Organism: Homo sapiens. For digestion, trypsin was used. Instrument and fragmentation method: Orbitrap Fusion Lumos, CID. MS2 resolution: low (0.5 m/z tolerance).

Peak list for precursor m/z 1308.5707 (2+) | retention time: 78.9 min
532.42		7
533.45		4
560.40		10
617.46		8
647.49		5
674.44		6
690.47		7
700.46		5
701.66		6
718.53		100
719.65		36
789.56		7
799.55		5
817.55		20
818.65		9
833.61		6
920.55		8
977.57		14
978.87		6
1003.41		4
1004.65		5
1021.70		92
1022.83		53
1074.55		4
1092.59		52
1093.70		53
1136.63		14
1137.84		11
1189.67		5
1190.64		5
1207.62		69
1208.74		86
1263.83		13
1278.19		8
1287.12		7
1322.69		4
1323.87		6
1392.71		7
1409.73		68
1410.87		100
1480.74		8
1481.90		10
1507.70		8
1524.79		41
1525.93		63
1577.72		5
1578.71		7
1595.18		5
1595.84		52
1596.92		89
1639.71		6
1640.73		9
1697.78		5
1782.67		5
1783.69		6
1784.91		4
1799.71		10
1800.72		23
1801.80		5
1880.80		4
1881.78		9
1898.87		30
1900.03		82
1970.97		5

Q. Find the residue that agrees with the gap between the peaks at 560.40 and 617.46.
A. Gap 57.06: glycine (G), residue mass 57.02.

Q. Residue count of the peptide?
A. Peptide length = 21 residues.

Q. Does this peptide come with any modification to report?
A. Yes, report a TMT 6/10/11-plex tag on the N-terminus, carbamidomethylation on C7 and carbamidomethylation on C20.

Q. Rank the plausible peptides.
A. [+229.1629]-GSWGTVC[+57.0215]DDSWDTSDANVVC[+57.0215]R
Certainty: 99%
Close rivals: none

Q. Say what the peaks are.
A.
* 532.42 = a3
* 560.40 = b3
* 617.46 = b4
* 647.49 = y5
* 690.47 = a5
* 718.53 = y6 or b5
* 789.56 = a6
* 799.55 = b6-H2O
* 817.55 = b6
* 818.65 = b6 M+1
* 833.61 = y7
* 920.55 = y8
* 977.57 = b7
* 1004.65 = y9-NH3
* 1021.70 = y9
* 1022.83 = y9 M+1
* 1074.55 = b8-H2O
* 1092.59 = b8
* 1136.63 = y10
* 1189.67 = b9-H2O
* 1207.62 = b9
* 1322.69 = y11
* 1392.71 = y12-NH3
* 1409.73 = y12
* 1480.74 = b11
* 1507.70 = y13-NH3
* 1524.79 = y13
* 1577.72 = b12-H2O
* 1578.71 = b12-NH3
* 1595.84 = b12
* 1639.71 = y14
* 1799.71 = y15
* 1881.78 = y16-NH3
* 1898.87 = y16